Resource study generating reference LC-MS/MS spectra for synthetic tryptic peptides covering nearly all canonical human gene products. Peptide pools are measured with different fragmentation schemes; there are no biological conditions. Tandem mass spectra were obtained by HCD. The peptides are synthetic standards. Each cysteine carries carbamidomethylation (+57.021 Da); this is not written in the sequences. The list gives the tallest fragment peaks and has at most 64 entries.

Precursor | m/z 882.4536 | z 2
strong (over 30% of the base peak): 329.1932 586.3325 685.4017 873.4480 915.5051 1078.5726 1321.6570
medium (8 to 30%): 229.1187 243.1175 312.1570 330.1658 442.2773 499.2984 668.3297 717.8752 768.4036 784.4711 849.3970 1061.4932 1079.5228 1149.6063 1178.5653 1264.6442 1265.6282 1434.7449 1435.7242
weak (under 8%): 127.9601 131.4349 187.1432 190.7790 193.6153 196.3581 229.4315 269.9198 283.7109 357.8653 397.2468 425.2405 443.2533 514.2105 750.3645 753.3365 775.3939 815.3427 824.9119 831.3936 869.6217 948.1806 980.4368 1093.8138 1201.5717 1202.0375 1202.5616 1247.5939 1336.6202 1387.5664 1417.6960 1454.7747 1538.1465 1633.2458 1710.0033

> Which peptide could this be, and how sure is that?
#1 VETIGDAYMVVSGLPGR (0.99)

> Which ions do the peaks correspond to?
229.1187	b2
312.1570	b3-H2O
329.1932	y3
330.1658	b3
425.2405	b4-H2O
442.2773	y4
443.2533	b4
499.2984	y5
586.3325	y6
668.3297	b7-H2O
685.4017	y7
717.8752	y14²⁺
768.4036	y15²⁺
784.4711	y8
831.3936	b8-H2O
849.3970	b8
873.4480	parent-H2O²⁺
915.5051	y9
980.4368	b9
1061.4932	b10-H2O
1078.5726	y10
1079.5228	b10
1149.6063	y11
1178.5653	b11
1247.5939	b12-H2O
1264.6442	y12
1265.6282	b12
1321.6570	y13
1417.6960	b14-H2O
1434.7449	y14
1435.7242	b14

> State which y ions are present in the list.
y3, y4, y5, y6, y7, y8, y9, y10, y11, y12, y13, y14 and y15.

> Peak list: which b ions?
b2, b3, b4, b8, b9, b10, b11, b12 and b14.

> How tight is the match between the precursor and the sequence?
Calculation gives m/z 882.4535, hence an error of +0.2 ppm.